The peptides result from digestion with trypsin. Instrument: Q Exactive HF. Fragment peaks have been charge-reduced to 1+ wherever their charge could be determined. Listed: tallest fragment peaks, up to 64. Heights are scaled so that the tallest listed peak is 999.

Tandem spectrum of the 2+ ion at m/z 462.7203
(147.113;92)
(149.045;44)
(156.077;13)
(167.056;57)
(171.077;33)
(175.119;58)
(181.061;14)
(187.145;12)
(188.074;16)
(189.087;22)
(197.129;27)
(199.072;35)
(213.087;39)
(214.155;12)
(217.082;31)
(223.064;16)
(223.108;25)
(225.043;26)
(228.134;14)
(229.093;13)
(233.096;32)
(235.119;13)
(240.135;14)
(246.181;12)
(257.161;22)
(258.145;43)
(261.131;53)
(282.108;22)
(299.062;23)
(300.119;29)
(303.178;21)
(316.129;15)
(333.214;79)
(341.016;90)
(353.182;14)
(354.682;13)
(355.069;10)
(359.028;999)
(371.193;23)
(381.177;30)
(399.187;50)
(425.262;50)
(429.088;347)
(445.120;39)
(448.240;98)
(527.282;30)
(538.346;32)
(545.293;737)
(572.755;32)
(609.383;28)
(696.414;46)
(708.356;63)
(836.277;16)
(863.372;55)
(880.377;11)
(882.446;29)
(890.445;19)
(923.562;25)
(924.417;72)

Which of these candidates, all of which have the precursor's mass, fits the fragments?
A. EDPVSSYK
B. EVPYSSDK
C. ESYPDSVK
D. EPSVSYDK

The answer is C. Totals of matched b and y ions: 1 for A, 1 for B, 8 for C and 1 for D.

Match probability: 99%
What each peak is: 147.113 [y1], 189.087 [a2], 199.072 [b2-H2O], 217.082 [b2], 246.181 [y2], 282.108 [PDS-H2O internal], 300.119 [PDS internal], 333.214 [y3], 354.682 [y6++], 399.187 [PDSV internal], 448.240 [y4], 527.282 [y5-H2O], 545.293 [y5], 708.356 [y6]